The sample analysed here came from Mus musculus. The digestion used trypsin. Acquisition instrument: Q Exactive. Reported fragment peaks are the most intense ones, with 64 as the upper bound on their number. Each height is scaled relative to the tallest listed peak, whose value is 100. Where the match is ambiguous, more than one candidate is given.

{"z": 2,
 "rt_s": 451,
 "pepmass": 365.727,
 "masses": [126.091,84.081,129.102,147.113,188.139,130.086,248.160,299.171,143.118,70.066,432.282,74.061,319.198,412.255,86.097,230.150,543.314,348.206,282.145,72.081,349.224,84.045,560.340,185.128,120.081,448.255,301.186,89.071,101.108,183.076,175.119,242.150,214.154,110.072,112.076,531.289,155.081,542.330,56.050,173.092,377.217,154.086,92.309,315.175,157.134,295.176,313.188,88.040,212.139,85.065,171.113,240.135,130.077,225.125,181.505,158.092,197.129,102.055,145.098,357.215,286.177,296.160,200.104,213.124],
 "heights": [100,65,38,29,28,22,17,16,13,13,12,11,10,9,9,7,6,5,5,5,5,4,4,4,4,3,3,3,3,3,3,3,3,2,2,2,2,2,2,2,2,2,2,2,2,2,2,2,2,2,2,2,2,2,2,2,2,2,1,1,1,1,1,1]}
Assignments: 74.06 -> imm(T), 84.05 -> imm(Q-NH3), 84.08 -> imm(K-NH3), 86.10 -> imm(L/I), 101.11 -> imm(K), 129.10 -> y1-H2O, 130.09 -> y1-NH3, 143.12 -> a2, 147.11 -> y1, 171.11 -> b2, 230.15 -> y2-H2O, 248.16 -> y2, 282.15 -> b3-NH3, 286.18 -> internal-ALT, 299.17 -> b3, 313.19 -> internal-QAL, 357.22 -> prec-NH3++, 432.28 -> y4, 542.33 -> y5-H2O, 543.31 -> y5-NH3, 560.34 -> y5
Candidate: LGQALTK (prob. 65%); alternatively LGQLATK (prob. 15%); alternatively GIQTALK (prob. 5%)
Neutral mass: 729.439 Da